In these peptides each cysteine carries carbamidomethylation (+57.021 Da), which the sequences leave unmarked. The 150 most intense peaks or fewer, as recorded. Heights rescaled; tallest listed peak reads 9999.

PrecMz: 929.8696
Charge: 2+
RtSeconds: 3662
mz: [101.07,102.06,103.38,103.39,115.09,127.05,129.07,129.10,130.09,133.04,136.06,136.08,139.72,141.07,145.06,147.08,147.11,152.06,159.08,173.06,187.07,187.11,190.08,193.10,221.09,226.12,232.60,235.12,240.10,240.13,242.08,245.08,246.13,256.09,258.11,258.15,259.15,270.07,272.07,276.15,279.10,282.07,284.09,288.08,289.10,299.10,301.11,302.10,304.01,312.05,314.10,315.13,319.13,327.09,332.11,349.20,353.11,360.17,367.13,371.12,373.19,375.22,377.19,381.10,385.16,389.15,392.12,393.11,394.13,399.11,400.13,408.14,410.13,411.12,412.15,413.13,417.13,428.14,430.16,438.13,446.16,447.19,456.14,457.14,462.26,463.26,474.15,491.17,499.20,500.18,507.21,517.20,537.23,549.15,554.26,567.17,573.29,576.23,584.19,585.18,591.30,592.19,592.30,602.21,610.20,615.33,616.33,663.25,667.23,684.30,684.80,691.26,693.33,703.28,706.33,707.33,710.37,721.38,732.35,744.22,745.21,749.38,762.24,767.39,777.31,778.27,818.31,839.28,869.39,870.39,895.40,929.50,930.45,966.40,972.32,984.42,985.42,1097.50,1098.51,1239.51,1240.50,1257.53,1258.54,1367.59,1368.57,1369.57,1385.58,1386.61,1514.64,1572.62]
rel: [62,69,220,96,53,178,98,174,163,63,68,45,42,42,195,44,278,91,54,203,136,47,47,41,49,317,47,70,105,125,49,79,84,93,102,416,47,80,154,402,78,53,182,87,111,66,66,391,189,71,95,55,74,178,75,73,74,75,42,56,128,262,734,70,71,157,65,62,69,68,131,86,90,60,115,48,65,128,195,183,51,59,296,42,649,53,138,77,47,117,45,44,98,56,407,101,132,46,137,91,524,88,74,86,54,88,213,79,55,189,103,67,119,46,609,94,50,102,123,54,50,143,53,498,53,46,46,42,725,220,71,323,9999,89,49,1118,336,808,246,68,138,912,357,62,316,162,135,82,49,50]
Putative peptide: GDN[+0.9840]GEQCLDYDESVEK, probability 0.99
Modified residues: deamidation on N3; Calculated mass: 1857.7211 Da; Error: +1.9 ppm; Cleavages seen: 14 of 15; From protein: CRISPR-associated endonuclease Cas9 (csn1, A0ABN0BEA2); Residues: 434-449; Taxon: Helicobacter cinaedi
Assignments: imm. Q 101.07, imm. E 102.06, y1-H2O 129.10, y1-NH3 130.09, imm. C(cam) 133.04, imm. Y 136.08, a2 145.06, y1 147.11, GE-CO internal 159.08, b2 173.06, GE internal 187.07, SV internal 187.11, EQ-H2O internal 240.10, DE internal 245.08, EQ internal 258.11, y2-H2O 258.15, y2-H2O isotope 259.15, b3-H2O 270.07, y2 276.15, DY internal 279.10, N[+0.9840]GE-H2O internal 284.09, b3 288.08, QC internal 289.10, N[+0.9840]GE internal 302.10, DES-H2O internal 314.10, GEQ internal 315.13, b4-H2O 327.09, DES internal 332.11, y3 375.22, CLD internal 389.15, DYD internal 394.13, YDE internal 408.14, DN[+0.9840]GE internal 417.13, N[+0.9840]GEQ internal 430.16, b5-H2O 456.14, b5-H2O isotope 457.14, y4 462.26, y4 isotope 463.26, b5 474.15, LDYD internal 507.21, y5-H2O 573.29, b6-H2O 584.19, b6-NH3 585.18, y5 591.30, y5 isotope 592.30, b6 602.21, y6 706.33, y6 isotope 707.33, b7-H2O 744.22, b7-NH3 745.21, b7 762.24, y7 869.39, y7 isotope 870.39, y8-H2O 966.40, y8 984.42, y8 isotope 985.42, y9 1097.50, y9 isotope 1098.51, y10-NH3 1240.50, y10 1257.53, y10 isotope 1258.54, y11-H2O 1367.59, y11-NH3 1368.57, y11-NH3 isotope 1369.57, y11 1385.58, y12 1514.64

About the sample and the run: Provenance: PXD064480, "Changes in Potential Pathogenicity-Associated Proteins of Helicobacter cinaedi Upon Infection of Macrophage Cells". The sample is from Helicobacter cinaedi CCUG 18818 = ATCC BAA-847. Sample conditions: strain: ATCC BAA-847. The proteins were cleaved with trypsin. Acquired on Q Exactive HF.